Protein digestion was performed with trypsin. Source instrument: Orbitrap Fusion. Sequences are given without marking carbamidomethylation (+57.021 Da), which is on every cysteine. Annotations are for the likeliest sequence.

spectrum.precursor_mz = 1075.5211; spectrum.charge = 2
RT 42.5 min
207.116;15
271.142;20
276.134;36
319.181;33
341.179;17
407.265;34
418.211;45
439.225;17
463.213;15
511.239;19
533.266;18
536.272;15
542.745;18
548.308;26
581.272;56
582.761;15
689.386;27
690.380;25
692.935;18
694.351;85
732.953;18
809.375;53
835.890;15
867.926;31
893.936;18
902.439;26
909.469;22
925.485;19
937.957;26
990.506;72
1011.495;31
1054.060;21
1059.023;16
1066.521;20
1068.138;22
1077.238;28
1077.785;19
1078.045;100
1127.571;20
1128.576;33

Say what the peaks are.
b3 (276.134), y3 (407.265), b5 (418.211), b6 (581.272), b7 (694.351), b8 (809.375), y15-NH3++ (893.936), y15++ (902.439), y16++ (937.957), y8 (990.506), y17++ (1011.495), parent-H2O++ (1066.521), y9 (1127.571)

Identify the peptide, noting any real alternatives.
GAFAAYLDVDHPDIEEFLK, confident, 99%

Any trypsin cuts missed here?
No missed cleavages.

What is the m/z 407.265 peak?
Assignment for m/z 407.265: y3, i.e. the last 3 residues (FLK), charge 1+.

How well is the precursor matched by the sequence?
Since the calculated m/z is 1075.5257, the error works out to -4.2 ppm.